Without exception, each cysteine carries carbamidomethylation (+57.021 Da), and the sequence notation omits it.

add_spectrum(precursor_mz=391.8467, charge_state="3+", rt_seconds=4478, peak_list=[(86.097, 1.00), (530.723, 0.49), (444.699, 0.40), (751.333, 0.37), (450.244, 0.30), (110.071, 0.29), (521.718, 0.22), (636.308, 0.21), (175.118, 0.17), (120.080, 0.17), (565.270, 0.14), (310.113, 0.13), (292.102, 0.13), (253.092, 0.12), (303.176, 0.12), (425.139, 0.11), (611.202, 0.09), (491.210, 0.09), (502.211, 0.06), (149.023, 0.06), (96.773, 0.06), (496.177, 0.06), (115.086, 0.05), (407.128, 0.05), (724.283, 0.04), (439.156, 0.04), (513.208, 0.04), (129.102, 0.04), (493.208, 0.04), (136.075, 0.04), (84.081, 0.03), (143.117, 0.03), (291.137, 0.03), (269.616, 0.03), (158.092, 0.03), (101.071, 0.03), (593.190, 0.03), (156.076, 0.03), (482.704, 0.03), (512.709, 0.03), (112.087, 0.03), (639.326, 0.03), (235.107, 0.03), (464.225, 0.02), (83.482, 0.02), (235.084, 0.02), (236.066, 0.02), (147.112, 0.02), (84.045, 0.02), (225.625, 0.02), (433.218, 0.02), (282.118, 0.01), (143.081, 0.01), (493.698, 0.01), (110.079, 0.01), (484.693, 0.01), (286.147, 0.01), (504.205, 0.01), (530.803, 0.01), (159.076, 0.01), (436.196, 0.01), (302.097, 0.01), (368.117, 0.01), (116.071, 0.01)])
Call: LGDHDADFQR
Posterior probability: 99%
Modifications: none
Formula: C49H72N16O18
Error: -2.4 ppm
Intensity explained: 80%
Bond coverage: 9 of 9
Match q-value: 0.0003
Precursor neutral mass: 1172.518 Da
Residues whose order the peaks leave open: none
Labelled peaks:
84.045  imm Q-NH3
86.097  imm L/I
101.071  imm Q
110.071  imm H
112.087  imm R-NH3
120.080  imm F
143.117  a2+
158.092  y1-NH3+
175.118  y1+
225.625  y3++
253.092  int(DH)
269.616  b5++
286.147  y2-NH3+
302.097  int(DAD)
303.176  y2+
310.113  int(GDH)
368.117  int(DHD)
425.139  int(GDHD)
433.218  y3-NH3+
439.156  int(DHDA)
444.699  y7++
450.244  y3+
493.208  y8-H2O++
493.698  y8-NH3++
502.211  y8++
521.718  y9-H2O++
530.723  y9++
565.270  y4+
636.308  y5+
724.283  b7+
751.333  y6+

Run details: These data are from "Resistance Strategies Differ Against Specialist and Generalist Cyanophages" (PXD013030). Conditions of this sample: organism: Synechococcus; treatment: cyanophage infection. Enzymatic digestion was performed using trypsin. Instrument: Q Exactive, HCD.